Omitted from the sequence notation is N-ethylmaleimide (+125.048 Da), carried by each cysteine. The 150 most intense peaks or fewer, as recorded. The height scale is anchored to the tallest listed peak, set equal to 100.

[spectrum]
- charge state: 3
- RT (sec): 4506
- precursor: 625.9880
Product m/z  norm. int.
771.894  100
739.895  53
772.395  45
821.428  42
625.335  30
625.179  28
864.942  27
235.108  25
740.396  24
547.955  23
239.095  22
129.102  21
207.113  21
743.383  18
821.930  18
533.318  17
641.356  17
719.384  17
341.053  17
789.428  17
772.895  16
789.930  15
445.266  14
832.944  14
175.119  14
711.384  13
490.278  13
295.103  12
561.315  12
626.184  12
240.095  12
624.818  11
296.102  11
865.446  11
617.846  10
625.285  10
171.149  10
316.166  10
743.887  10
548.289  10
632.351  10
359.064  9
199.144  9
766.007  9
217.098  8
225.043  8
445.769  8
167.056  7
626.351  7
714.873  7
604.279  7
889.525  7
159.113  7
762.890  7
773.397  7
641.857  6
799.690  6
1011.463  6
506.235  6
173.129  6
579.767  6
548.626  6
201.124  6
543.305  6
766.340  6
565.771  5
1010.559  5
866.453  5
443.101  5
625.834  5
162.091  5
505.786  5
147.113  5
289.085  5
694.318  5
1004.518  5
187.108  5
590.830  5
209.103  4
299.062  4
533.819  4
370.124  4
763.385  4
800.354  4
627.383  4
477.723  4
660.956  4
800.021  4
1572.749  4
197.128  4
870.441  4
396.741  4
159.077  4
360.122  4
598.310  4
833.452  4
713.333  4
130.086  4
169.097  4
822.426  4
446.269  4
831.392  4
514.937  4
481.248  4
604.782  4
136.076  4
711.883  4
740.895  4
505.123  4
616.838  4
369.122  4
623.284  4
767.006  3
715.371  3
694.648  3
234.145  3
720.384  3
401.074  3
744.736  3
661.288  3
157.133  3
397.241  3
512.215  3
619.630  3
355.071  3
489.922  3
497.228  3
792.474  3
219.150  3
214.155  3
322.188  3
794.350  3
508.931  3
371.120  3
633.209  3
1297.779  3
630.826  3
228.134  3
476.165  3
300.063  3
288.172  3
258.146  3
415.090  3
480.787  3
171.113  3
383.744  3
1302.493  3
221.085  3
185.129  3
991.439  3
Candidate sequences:
#1 FSVGGM[Oxidation]TDVAEIKGHRR: 0.99
Mods: oxidation on M6
Monoisotopic mass: 1874.9421 Da
Precursor error: +0.0 ppm
Intensity explained: 49%
Source protein: Lon protease homolog, mitochondrial (Lon, Q7KUT2)
Protein's organism: Drosophila melanogaster
Observed mass: 1874.942 Da
Order not fixed by the main ion series: V9-E11, I12-R16
Fragment assignments:
y1: 175.119
y6 2+: 383.744
y9 2+: 533.318
y10 2+: 590.830
y11 2+: 641.356
y12 2+: 714.873
y13 2+: 743.383
y14 2+: 771.894
y15 2+: 821.428
y15 3+: 547.955
y16 2+: 864.942
b2: 235.108
y11-H2O 2+: 632.351
y13-CH4SO 2+: 711.384
y14-CH4SO 2+: 739.895
y14-H2O 2+: 762.890
y15-CH4SO 2+: 789.428
y16-CH4SO 2+: 832.944
b2-H2O: 217.098
b3-H2O: 316.166
a2: 207.113
y9 2+ isotope: 533.819
y15 3+ isotope: 548.289
y15 3+ 2nd isotope: 548.626
y11 2+ isotope: 641.857
y13-CH4SO 2+ isotope: 711.883
y12 2+ isotope: 715.371
y14-CH4SO 2+ isotope: 740.396
y14-CH4SO 2+ 2nd isotope: 740.895
y13 2+ isotope: 743.887
y14-H2O 2+ isotope: 763.385
y14 2+ isotope: 772.395
y14 2+ 2nd isotope: 772.895
y14 2+ 3rd isotope: 773.397
y15-CH4SO 2+ isotope: 789.930
y15 2+ isotope: 821.930
y15 2+ 2nd isotope: 822.426
y16-CH4SO 2+ isotope: 833.452
y16 2+ isotope: 865.446

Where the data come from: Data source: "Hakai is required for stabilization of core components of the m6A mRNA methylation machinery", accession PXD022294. The biological material was derived from Drosophila melanogaster. The enzyme used for digestion was trypsin. Mass spectrometer Q Exactive Plus, fragmentation HCD.